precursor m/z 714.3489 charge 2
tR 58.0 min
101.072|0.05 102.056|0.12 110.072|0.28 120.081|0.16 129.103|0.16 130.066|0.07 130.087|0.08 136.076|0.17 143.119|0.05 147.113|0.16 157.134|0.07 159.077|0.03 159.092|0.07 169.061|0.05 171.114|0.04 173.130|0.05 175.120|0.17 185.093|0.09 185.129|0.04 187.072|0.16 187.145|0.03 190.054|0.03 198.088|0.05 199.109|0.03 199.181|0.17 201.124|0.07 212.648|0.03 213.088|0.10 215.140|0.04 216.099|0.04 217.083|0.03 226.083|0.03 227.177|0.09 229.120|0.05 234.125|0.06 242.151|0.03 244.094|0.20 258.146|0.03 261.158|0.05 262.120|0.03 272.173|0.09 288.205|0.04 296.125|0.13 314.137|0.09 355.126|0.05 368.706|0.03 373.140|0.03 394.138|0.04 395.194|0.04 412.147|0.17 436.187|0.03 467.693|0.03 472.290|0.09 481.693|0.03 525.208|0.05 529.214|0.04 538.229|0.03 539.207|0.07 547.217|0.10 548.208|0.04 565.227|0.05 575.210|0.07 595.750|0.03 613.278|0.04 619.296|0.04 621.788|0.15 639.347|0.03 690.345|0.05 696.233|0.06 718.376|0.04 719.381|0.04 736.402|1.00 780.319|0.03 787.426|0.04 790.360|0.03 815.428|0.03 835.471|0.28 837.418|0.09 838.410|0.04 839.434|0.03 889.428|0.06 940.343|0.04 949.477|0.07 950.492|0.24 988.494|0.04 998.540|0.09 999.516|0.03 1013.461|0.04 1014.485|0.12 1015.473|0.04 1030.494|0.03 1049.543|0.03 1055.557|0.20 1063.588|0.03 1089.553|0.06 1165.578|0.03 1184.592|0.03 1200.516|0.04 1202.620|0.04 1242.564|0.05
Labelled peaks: 102.06 is a_1 | 136.08 is immonium Y | 159.08 is a_2 | 169.06 is b_2-H2O | 175.12 is y_1 | 187.07 is b_2 | 216.10 is a_3 | 226.08 is b_3-H2O | 244.09 is b_3 | 288.21 is y_2 | 355.13 is b_4-H2O | 368.71 is y_6(2+) | 373.14 is b_4 | 412.15 is b_5-H2O | 575.21 is b_6-H2O | 639.35 is y_5 | 719.38 is y_6-NH3 | 736.40 is y_6 | 835.47 is y_7 | 998.54 is y_8 | 1055.56 is y_9 | 1184.59 is y_10
Plausible peptides:
- EGGEGYVPTSYLR: confident
PTMs: none
Chemical formula: C63H94N16O22
Precursor error: +7.3 ppm
Bonds covered: 9 of 12
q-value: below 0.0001
Source protein: Cdc42-interacting protein 4 (TRIP10, Q15642)
Protein positions: 585-597
Organism: Homo sapiens
Precursor neutral mass: 1426.683 Da
Stretches of unproven order: E1-G2, T9-Y11

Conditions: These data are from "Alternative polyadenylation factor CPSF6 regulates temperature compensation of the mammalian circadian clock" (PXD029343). The biological source of the sample is Homo sapiens. Conditions of this sample: strain: U-2 OS; material: cells. The protein sample was treated with trypsin for digestion. Acquisition details: instrument Q Exactive HF, fragmentation HCD.